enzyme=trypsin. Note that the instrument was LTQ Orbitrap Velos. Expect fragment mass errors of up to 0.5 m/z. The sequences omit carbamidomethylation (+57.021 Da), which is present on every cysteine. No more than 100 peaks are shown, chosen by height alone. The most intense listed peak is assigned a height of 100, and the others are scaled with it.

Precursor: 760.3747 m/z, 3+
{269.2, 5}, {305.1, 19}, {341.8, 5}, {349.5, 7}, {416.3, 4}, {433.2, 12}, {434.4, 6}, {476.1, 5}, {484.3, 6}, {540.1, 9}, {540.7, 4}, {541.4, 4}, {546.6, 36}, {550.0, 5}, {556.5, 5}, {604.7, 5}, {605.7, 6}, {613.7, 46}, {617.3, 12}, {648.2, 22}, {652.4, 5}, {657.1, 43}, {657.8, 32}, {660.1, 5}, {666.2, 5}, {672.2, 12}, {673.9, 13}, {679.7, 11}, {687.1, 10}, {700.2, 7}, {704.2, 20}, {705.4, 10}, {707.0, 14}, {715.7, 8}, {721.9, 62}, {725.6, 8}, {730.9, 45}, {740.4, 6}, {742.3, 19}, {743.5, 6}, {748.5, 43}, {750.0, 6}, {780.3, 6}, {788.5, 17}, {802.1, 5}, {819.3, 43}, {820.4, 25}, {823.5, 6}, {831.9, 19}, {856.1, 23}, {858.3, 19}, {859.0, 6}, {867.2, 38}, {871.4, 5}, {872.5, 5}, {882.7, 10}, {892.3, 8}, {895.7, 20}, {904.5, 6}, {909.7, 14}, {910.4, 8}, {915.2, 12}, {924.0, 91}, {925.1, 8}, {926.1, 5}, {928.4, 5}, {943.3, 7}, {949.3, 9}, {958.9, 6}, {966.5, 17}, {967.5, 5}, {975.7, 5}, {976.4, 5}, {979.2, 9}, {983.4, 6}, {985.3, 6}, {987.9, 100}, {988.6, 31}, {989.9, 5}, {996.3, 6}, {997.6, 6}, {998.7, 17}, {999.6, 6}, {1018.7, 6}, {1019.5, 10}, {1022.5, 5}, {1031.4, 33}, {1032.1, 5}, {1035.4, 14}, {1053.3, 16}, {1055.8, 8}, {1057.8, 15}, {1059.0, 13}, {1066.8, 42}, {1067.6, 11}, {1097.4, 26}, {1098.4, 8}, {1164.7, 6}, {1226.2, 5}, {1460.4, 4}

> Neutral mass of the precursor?
It comes to 2278.102 Da, via (m/z − 1.00728) × 3.

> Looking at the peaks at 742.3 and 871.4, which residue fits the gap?
A residue mass of 129.0, that of glutamate (E), matches the observed gap of 129.1.

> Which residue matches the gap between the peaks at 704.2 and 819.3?
Here the gap is 115.1, a match for aspartate (D) with its residue mass of 115.0.

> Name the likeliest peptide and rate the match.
{"DVQENRELLESFDSALQSAK": "90%"}

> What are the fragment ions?
  987.9 b(17)^2+
  924.0 b(16)^2+
  721.9 b(12)-18^2+ or y(19)^3+
  613.7 b(10)^2+
  730.9 b(12)^2+
  657.1 b(11)^2+
  819.3 y(8)
  1066.8 b(19)^2+
  867.2 b(15)^2+
  546.6 y(5)
  1031.4 b(18)^2+
  1097.4 b(9)
  820.4 y(8) isotope
  648.2 y(12)^2+ or b(11)-18^2+
  704.2 y(7)
  742.3 b(6)
  831.9 b(14)^2+
  305.1 y(3)
  858.3 b(15)-18^2+
  966.5 y(9)
  788.5 b(13)^2+
  1053.3 y(10)
  1057.8 b(19)-18^2+
  1035.4 y(10)-18
  617.3 y(6)
  433.2 y(4)
  1098.4 b(9) isotope
  904.5 y(16)^2+
  743.5 b(6) isotope
  967.5 y(9) isotope
  871.4 b(7)

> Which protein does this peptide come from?
RANBP2-like and GRIP domain-containing protein 5/6 (RGPD5, Q99666), residues 251 to 270; it is shared, with other genes numbering 1.

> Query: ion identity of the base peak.
Peak at m/z 987.9, assigned b(17)^2+: the first 17 residues (DVQENRELLESFDSALQ), charge 2+.

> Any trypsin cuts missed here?
Missed cleavage count: 1; located after R6.